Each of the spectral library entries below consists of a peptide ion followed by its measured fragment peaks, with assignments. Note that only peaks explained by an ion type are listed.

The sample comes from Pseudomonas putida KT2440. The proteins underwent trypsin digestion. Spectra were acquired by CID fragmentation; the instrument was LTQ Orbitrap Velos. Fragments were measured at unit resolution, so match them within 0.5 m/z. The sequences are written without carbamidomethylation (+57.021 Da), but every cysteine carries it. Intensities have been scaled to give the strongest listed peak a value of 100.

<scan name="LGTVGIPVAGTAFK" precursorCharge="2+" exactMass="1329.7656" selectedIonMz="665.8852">
<mz_values>513.50 523.47 524.42 541.46 542.46 594.45 719.67 772.57 790.74 791.70 903.55 904.55 960.57 961.57 1059.62 1060.62</mz_values>
<intensity_values>4 41 12 6 2 4 2 2 100 60 7 4 25 14 2 2</intensity_values>
<annotation>"a6" "y5" "y5+i" "b6" "b6+i" "y6" "b8-H2O" "y8-H2O" "y8" "y8+i" "y9" "y9+i" "y10" "y10+i" "y11" "y11+i"</annotation>
</scan>
P(correct): 0.99

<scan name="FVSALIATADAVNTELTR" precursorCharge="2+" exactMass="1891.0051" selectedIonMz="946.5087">
<mz_values>490.30 518.28 619.48 631.38 702.28 733.36 734.39 803.40 832.51 856.50 874.46 903.50 989.49 1000.50 1018.48 1019.50 1071.55 1089.52 1090.58 1159.66 1160.69 1190.60 1191.78 1261.66 1262.61 1374.82</mz_values>
<intensity_values>14 33 14 14 12 72 21 17 43 30 19 24 14 19 100 29 13 47 19 28 18 51 16 49 18 25</intensity_values>
<annotation>"a5" "y4 or b5" "y5" "b6" "b7" "y6" "y6+i" "b8" "y7" "b9-H2O" "b9" "y8" "b10" "y9-H2O" "y9" "y9+i" "y10-H2O" "y10" "y10+i" "b12" "b12+i" "y11" "y11+i" "y12" "y12+i" "b14 or y13"</annotation>
</scan>
P(correct): 0.99